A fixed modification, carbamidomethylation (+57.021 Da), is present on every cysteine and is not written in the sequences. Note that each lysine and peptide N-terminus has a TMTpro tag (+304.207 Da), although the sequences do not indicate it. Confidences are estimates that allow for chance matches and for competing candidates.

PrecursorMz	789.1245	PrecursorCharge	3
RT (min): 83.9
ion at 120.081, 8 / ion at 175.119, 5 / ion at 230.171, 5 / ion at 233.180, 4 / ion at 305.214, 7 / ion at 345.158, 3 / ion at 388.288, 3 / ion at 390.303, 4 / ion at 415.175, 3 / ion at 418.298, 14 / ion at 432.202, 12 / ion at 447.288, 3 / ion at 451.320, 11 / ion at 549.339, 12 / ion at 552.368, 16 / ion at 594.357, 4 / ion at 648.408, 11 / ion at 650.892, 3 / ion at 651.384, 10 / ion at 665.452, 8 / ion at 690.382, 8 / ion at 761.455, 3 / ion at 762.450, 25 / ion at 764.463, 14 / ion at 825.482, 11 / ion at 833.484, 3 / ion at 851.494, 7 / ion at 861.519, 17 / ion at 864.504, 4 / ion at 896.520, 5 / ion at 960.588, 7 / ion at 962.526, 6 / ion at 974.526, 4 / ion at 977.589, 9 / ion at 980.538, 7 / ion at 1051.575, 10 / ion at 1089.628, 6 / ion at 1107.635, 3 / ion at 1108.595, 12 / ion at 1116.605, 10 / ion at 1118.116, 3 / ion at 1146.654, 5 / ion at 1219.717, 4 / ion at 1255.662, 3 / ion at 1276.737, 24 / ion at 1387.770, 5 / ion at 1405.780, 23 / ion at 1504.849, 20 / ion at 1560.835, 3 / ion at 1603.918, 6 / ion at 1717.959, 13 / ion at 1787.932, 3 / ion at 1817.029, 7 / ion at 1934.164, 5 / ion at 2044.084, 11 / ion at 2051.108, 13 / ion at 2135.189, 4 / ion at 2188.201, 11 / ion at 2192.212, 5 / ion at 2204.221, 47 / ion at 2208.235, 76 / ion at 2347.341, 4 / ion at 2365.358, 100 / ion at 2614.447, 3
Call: LMVNVVEGIELKPCR, 99%
Modifications: only the fixed ones | Theoretical neutral mass: 2364.3518 Da | Error: -0.1 ppm | Explained intensity: 49% | Bond coverage: 12 of 14 | Species: Rattus norvegicus
Identified fragments: 2365.358: precursor, 762.450: b4, 1276.737: y8, 1405.780: y9, 1504.849: y10, 861.519: b5, 418.298: b1, 1717.959: y12, 549.339: b2, 432.202: y3, 648.408: b3, 977.589: y5, 960.588: b6, 305.214: whole tag, 1817.029: y13, 1603.918: y11, 1089.628: b7, 1387.770: y9-H2O, 175.119: y1, 1934.164: b12, 1146.654: b8, 864.504: y4, 390.303: a1, 1219.717: y7, 415.175: y3-NH3, 345.158: internal MVN

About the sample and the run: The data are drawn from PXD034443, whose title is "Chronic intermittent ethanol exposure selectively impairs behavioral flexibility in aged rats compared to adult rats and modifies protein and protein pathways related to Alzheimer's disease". Sample origin: Rattus norvegicus. Protease: trypsin. Note that the instrument was Q Exactive HF.